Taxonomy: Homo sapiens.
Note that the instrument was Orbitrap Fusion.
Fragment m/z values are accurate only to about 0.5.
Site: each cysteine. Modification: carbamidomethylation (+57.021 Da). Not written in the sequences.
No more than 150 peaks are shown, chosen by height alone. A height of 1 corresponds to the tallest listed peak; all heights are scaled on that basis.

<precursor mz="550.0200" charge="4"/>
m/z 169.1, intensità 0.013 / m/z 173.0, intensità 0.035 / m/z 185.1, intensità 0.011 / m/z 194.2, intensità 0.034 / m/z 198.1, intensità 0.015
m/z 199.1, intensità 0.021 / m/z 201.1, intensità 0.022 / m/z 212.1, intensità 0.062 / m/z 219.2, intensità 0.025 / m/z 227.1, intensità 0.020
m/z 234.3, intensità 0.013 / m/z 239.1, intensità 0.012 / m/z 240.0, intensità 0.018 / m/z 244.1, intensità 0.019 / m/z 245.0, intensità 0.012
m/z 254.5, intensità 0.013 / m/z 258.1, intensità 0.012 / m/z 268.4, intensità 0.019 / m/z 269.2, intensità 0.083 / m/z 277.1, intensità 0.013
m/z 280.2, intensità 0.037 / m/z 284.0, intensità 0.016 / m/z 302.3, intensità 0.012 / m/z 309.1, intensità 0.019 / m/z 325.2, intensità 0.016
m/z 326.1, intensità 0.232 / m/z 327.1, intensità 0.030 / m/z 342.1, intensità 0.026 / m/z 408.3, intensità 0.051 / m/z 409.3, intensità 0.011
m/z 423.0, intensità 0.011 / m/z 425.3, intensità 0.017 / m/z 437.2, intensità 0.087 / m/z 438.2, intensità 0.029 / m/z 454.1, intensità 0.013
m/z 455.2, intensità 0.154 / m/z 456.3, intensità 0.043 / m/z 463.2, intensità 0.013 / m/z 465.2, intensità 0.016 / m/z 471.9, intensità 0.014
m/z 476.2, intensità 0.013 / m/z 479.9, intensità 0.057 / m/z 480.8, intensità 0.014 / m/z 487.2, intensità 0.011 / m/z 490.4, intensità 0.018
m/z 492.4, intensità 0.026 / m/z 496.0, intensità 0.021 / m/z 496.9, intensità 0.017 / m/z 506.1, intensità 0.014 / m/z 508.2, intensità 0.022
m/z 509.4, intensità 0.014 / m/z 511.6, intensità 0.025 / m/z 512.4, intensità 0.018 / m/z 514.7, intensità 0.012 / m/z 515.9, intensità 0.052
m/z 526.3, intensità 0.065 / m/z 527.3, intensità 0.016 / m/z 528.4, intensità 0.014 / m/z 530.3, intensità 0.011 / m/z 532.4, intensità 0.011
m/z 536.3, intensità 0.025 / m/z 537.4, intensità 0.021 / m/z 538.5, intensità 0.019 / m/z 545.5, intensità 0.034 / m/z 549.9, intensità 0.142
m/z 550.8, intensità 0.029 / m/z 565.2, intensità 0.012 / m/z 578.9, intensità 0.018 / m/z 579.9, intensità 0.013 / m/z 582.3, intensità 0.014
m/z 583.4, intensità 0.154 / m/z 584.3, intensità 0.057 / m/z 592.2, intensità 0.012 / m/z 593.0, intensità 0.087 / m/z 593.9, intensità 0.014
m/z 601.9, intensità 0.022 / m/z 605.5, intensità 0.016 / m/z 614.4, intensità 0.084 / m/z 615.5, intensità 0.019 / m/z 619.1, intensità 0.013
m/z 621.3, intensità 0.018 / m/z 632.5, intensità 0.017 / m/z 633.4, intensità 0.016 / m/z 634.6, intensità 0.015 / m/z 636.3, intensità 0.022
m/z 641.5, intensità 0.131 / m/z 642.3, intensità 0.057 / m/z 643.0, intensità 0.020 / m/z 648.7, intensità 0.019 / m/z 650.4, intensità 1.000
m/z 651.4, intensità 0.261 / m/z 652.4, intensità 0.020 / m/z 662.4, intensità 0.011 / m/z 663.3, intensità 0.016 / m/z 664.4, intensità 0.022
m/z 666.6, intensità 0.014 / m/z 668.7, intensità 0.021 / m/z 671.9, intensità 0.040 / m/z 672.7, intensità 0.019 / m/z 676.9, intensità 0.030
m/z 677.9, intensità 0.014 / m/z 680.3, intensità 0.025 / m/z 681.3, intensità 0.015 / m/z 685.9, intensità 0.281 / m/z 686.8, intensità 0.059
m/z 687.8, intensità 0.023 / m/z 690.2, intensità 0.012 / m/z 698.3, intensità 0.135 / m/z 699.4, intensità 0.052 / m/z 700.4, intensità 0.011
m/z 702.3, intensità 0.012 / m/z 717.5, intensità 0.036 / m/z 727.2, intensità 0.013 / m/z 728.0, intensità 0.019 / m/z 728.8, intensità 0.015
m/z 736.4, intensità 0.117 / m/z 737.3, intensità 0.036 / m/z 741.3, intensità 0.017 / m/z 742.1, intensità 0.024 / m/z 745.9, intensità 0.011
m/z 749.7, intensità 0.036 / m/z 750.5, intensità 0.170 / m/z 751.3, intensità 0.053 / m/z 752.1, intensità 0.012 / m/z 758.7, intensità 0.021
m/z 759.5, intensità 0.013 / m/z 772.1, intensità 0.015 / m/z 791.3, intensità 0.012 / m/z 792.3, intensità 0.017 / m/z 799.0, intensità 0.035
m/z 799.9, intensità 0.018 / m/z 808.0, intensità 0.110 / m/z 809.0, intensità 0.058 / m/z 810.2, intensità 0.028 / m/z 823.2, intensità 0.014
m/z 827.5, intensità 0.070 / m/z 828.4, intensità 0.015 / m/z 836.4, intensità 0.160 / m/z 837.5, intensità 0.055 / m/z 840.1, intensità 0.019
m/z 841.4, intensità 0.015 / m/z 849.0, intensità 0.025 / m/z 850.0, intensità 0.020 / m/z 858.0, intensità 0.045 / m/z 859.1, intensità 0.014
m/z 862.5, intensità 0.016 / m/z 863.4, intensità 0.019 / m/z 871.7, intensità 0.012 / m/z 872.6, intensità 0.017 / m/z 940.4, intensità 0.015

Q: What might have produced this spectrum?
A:
1) R(+10.01)LQQQQR(+10.01)PEDAEDGAEGGGK(+8.01) | secure, 99%

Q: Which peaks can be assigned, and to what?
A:
212.1,y2
269.2,y3
326.1,y4
455.2,y5
526.3,y6
583.4,y7
698.3,y8
280.2,b2
408.3,b3
536.3,b4
664.4,b5
593.0,b9^2+
650.4,b10^2+
685.9,b11^2+
750.5,b12^2+
808.0,b13^2+
836.4,b14^2+
194.2,y2-H2O
437.2,y5-H2O
680.3,y8-H2O
641.5,b10-H2O^2+
409.3,b3 isotope
456.3,y5 isotope
527.3,y6 isotope
584.3,y7 isotope
699.4,y8 isotope

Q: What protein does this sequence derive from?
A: RNA cytosine C(5)-methyltransferase NSUN2 (NSUN2, Q08J23), residues 9 to 28.

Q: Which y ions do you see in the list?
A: y2, y3, y4, y5, y6, y7 and y8.

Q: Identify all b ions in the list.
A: b2, b3, b4, b5, b9, b10, b11, b12, b13 and b14.

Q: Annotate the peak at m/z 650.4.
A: For m/z 650.4, the assignment is b10^2+: the first 10 residues (RLQQQQRPED), charge 2+.